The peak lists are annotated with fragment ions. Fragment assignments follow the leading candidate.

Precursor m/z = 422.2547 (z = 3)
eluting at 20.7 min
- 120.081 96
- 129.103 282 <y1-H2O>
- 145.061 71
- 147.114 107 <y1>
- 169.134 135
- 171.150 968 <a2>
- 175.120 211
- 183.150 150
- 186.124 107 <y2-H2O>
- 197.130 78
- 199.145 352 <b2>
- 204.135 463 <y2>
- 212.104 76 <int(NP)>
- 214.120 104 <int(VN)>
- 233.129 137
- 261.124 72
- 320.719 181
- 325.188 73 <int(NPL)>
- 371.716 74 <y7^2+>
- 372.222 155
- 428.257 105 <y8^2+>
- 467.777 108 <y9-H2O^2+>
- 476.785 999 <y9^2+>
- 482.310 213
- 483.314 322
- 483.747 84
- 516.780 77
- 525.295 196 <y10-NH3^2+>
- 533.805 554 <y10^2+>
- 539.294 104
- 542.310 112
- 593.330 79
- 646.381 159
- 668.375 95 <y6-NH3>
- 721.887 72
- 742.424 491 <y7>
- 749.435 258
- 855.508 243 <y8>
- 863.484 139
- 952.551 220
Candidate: VVNPLGRPLDGK
Estimated confidence: very high, 99%
Modified residues: none | Monoisotopic mass: 1263.7299 Da | Precursor mass error: +9.7 ppm | Intensity explained: 63% | Bond coverage: 6 of 11 | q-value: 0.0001

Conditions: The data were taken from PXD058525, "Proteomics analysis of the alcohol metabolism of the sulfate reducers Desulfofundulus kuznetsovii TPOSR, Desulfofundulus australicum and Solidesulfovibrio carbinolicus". Sample details: material: cells; genotype: wild type; treatment: electron donor: methanol; dose: 20 mM; medium: sulfate basal medium with cobalt and vitamin B12; time: mid-exponential phase. Digestion enzyme: trypsin. The instrument in this experiment was Orbitrap Exploris 480; ions were fragmented by HCD.